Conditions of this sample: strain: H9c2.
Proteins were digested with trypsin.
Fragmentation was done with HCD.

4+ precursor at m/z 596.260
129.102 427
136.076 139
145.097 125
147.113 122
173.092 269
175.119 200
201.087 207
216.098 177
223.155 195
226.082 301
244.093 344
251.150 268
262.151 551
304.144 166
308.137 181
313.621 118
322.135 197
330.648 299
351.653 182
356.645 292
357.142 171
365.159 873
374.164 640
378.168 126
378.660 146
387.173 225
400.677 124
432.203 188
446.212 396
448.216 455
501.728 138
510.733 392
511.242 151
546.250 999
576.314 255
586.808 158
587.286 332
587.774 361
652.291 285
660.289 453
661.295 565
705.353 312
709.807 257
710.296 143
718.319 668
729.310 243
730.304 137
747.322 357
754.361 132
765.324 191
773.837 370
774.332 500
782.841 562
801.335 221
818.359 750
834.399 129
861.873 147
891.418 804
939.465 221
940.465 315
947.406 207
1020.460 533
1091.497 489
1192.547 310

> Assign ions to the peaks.
internal TA-CO = 145.097, internal TA = 173.092, y1 = 175.119, internal AE = 201.087, y4-NH3 2+ = 216.098, internal EN-H2O = 226.082, internal EN = 244.093, y2 = 262.151, b2 = 304.144, b5-NH3 2+ = 322.135, b5 2+ = 330.648, b6-H2O 2+ = 365.159, b6 2+ = 374.164, b7-H2O 2+ = 400.677, b3 = 432.203, y8 2+ = 446.212, y4 = 448.216, y9-H2O 2+ = 501.728, y9 2+ = 510.733, b4 = 546.250, y5 = 576.314, y11-H2O 2+ = 587.774, y12-H2O 2+ = 652.291, b5 = 660.289, y12 2+ = 661.295, y6 = 705.353, y13-NH3 2+ = 709.807, y13 2+ = 718.319, b6-H2O = 729.310, b6 = 747.322, b7-CH4SO = 754.361, y14-H2O 2+ = 773.837, y14-NH3 2+ = 774.332, y14 2+ = 782.841, b7-NH3 = 801.335, b7 = 818.359, y7 = 834.399, y16 2+ = 861.873, y8 = 891.418, b8 = 947.406, y9 = 1020.460, y10 = 1091.497, y11 = 1192.547

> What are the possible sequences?
RM(+15.99)QNNSAENETAEGEEKGESR (almost certain)